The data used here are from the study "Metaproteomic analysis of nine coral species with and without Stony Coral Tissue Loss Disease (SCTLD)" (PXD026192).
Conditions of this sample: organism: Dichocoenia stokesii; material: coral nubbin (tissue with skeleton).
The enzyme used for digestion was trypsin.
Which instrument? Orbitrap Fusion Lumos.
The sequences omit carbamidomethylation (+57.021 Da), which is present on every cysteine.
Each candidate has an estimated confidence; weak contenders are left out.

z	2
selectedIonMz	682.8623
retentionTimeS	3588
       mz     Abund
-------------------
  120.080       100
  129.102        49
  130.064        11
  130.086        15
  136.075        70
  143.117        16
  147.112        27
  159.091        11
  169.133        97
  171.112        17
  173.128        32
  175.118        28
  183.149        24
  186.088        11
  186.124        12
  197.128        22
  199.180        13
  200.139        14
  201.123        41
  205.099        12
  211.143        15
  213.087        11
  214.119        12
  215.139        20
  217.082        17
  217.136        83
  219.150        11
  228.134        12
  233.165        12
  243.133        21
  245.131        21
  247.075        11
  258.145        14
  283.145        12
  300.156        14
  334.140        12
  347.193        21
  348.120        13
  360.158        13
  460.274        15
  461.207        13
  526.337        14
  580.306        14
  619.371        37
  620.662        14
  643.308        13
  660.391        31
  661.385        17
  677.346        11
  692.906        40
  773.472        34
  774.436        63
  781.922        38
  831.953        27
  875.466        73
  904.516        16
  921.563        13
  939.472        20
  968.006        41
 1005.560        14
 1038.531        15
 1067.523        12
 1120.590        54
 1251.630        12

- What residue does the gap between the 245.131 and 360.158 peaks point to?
  The peaks are 115.027 apart, matching aspartate (D) with residue mass 115.027.

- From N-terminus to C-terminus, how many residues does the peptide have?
  The peptide is 12 residues long.

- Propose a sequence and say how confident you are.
  LMDTMISLLAEK
How sure: 99%

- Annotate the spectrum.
  y1 (147.112), y3 (347.193), y4 (460.274), y6 (660.391), y7 (773.472), y8 (904.516), y9 (1005.560), y10 (1120.590), y11 (1251.630), b2 (245.131), b3 (360.158), b4 (461.207), y1-H2O (129.102), y1-NH3 (130.086), y2-H2O (258.145), a2 (217.136), internal-MDT (348.120)

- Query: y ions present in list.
  y1, y3, y4, y6, y7, y8, y9, y10 and y11.

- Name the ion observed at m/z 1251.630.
  The peak at m/z 1251.630 is assigned to y11, which represents the last 11 residues (MDTMISLLAEK), charge 1+.